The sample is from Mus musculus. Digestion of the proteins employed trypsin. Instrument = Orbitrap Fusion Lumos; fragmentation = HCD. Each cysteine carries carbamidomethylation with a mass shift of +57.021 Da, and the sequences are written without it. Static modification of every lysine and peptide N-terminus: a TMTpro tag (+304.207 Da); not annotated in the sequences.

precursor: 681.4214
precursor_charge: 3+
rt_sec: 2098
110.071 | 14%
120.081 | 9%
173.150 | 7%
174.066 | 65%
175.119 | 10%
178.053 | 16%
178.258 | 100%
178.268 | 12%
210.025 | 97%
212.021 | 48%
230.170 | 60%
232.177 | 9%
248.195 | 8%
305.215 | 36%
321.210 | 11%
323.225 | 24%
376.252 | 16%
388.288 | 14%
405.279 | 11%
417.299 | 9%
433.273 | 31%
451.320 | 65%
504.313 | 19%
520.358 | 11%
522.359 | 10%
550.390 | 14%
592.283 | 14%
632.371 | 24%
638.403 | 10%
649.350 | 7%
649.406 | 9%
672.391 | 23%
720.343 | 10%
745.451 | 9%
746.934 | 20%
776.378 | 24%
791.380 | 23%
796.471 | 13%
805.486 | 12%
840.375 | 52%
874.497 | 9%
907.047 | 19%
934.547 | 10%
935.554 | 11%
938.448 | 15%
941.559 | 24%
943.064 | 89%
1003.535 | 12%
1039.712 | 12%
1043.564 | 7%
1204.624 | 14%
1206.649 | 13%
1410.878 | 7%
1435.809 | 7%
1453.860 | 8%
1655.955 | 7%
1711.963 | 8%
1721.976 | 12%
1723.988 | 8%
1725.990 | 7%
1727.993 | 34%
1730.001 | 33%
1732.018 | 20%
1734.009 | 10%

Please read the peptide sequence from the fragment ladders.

Precursor at m/z 681.4214 and 3+, hence neutral mass 2041.242 Da.

y series, C-terminal residue first, counted from water plus a proton (19.018):
y1 451.320: +432.302 = K(+304.21)
y2 550.390: +99.070 = V
y4 1039.712: +489.322 = a gap, perhaps G + K(+304.21)
y(n) 1410.878: +371.166 = an unread stretch
MH+ exceeds the last y ion by 631.37, corresponding to an unread stretch

From the N-terminus, the b series, with one proton (1.007) as its origin:
b1 433.273: +432.266 = Q with the terminal +304.21
b2 504.313: +71.040 = A
b3 632.371: +128.058 = Q
b4 745.451: +113.080 = L/I
b5 874.497: +129.046 = E
b6 1003.535: +129.038 = E

Reading, N- to C-terminus: QAQLEE<489.322>VK (unresolved stretches are given as masses). I and L are not distinguished.

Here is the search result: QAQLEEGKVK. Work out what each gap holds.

GK(tmtpro) weighs 489.324, for the gap of 489.322.
The peptide's calculated mass is 2041.235 Da.

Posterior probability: 0.99
Ions assigned: {"y1": 451.320, "cleaved tag": 305.215, "b1": 433.273, "b3": 632.371, "b8++": 746.934, "b2": 504.313, "y2": 550.390, "b9++": 796.471, "y4": 1039.712, "b6": 1003.535, "y9++": 805.486, "a1": 405.279, "y4++": 520.358, "b4": 745.451, "b5": 874.497, "y6++": 649.406, "y7": 1410.878}